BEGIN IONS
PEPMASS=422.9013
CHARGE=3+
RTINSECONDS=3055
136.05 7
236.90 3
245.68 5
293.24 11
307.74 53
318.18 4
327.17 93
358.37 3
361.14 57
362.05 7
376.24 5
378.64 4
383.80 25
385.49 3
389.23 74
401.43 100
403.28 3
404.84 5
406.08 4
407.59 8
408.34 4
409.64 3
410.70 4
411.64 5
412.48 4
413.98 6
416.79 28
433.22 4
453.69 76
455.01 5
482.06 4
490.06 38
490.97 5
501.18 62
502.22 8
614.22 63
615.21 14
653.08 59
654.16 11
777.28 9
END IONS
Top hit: [+229.1629]-VGDLYSDLR, 98%
Elemental formula: C53[13C]4H92N13[15N]O18 | Theoretical neutral mass: 1265.6819 Da | Error: +0.2 ppm | Matched intensity: 62% | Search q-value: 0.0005 | Observed mass: 1265.682 Da | Order not shown by the fragments: V1-D3, S6-R9
Peak assignments:
- 136.05: imm(Y)
- 245.68: y4^2+
- 307.74: b4^2+
- 327.17: y5^2+
- 383.80: y6^2+
- 389.23: b5^2+
- 416.79: parent-18^3+
- 490.06: y4 or b7^2+
- 501.18: b3
- 502.22: b3 isotope
- 614.22: b4
- 615.21: b4 isotope
- 653.08: y5
- 654.16: y5 isotope
- 777.28: b5

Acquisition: Sampled organism(s): Mus musculus. Enzyme used for proteolysis: trypsin. MS2 fragmentation method: CID. MS2 resolution: low (0.5 m/z tolerance).